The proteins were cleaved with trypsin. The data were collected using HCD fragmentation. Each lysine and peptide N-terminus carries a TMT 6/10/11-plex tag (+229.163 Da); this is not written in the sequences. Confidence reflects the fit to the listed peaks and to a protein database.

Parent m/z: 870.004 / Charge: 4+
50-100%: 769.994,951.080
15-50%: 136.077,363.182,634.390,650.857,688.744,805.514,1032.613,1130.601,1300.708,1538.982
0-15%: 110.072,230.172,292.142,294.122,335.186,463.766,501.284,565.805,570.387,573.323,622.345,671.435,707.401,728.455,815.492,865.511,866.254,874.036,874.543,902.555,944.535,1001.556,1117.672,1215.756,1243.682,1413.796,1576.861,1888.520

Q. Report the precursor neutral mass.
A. It is 3475.987 Da, since (m/z − 1.00728) × 4 gives that value.

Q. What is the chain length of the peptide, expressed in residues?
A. 29 residues long.

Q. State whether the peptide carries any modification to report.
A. Nope.

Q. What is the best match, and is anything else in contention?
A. IQVTGSEGELGIYPGHAPLLTAIKPGMIR
Match probability: 0.99

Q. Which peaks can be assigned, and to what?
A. 110.072 (immonium H), 136.077 (immonium Y), 230.172 (intact tag), 292.142 (int PGH), 363.182 (int PGHA), 570.387 (b3), 573.323 (y5), 634.390 (y16+++), 671.435 (b4), 688.744 (y17+++), 728.455 (b5), 769.994 (y12++), 805.514 (y13++), 815.492 (b6), 865.511 (precursor-H2O++++), 874.036 (y14++), 874.543 (y14++ iso1), 902.555 (y15++), 944.535 (b7), 951.080 (y16++), 1001.556 (b8), 1032.613 (y17++), 1117.672 (y19++), 1130.601 (b9), 1215.756 (y9), 1243.682 (b10), 1300.708 (b11), 1413.796 (b12), 1538.982 (y12), 1576.861 (b13)

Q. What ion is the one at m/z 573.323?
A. m/z 573.323 is y5: the last 5 residues (PGMIR), charge 1+.